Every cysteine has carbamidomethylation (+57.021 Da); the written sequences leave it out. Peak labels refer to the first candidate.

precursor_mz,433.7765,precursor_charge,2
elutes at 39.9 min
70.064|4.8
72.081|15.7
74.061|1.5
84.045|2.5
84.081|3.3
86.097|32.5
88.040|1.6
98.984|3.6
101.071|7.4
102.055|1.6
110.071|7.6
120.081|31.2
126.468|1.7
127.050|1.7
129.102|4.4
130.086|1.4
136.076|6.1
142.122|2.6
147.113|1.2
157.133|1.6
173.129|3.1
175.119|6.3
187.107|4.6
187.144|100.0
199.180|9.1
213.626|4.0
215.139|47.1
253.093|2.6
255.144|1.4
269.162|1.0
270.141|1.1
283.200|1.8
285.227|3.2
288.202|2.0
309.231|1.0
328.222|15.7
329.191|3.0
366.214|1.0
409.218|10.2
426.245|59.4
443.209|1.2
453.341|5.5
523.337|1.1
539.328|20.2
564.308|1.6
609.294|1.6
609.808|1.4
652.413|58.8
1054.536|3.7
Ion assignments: 70.064 [imm. P], 74.061 [a1], 86.097 [imm. L/I], 175.119 [y1], 187.144 [a2], 213.626 [y4++], 215.139 [b2], 255.144 [y2-NH3], 328.222 [b3], 329.191 [y3], 409.218 [y4-NH3], 426.245 [y4], 539.328 [y5], 652.413 [y6]
Best match: TIIIPGPR (99%)
Modified residues: none
Chemical formula: C40H71N11O10
Monoisotopic mass: 865.5385 Da
Mass error: -0.1 ppm
Cleavages seen: 5 of 7
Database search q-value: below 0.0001
Protein: Protein arginine N-methyltransferase (SMACR_02353, A0A8S8ZTB2)
Protein positions: 155-162
Organism: Sordaria macrospora
Observed mass: 865.538 Da

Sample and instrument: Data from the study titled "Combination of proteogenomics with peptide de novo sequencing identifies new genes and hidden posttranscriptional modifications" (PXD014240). The sample derives from Sordaria macrospora. Recorded for this sample: strain: R19027 (wild type); genotype: wild type; genome: PRJNA391581; material: mycelium; time: 7 days; medium: BMM liquid medium; method: trypsin digestion, pH 8. Protease for the digest: trypsin.